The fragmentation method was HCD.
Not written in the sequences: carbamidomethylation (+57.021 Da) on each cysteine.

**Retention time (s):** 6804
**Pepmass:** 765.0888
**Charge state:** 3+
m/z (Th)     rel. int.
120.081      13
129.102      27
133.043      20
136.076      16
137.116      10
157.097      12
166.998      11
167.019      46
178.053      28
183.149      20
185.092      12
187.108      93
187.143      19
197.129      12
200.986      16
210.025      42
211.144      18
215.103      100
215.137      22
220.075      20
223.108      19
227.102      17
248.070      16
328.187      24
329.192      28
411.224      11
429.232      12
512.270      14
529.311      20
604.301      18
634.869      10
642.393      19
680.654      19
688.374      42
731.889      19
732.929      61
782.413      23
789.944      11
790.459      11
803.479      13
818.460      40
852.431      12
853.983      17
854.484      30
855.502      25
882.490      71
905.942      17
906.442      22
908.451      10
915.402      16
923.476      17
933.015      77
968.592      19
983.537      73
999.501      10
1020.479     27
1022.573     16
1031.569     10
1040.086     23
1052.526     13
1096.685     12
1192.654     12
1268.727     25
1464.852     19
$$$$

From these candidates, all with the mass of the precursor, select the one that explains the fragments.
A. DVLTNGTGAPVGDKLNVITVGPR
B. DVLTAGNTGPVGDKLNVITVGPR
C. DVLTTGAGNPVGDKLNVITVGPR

Result: C, DVLTTGAGNPVGDKLNVITVGPR.

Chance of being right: 0.99
Peak labels:
m/z 215.103: b2
m/z 187.108: a2
m/z 933.015: y19^2
m/z 983.537: y20^2
m/z 882.490: y18^2
m/z 732.929: y14^2
m/z 818.460: y16^2
m/z 854.484: y17^2 M+1
m/z 329.192: y3
m/z 129.102: VG-28 internal
m/z 855.502: y8
m/z 1268.727: y12
m/z 328.187: b3
m/z 1040.086: y21^2
m/z 215.137: LT internal
m/z 529.311: y5
m/z 642.393: y6
m/z 968.592: y9
m/z 187.143: LT-28 internal
m/z 1464.852: y14
m/z 853.983: y17^2
m/z 512.270: b5-18
m/z 429.232: b4
m/z 197.129: PV internal
m/z 1096.685: y10
m/z 157.097: VG internal
m/z 789.944: y15^2
m/z 411.224: b4-18
m/z 908.451: b10-18
m/z 634.869: y12^2
m/z 1031.569: y21-17^2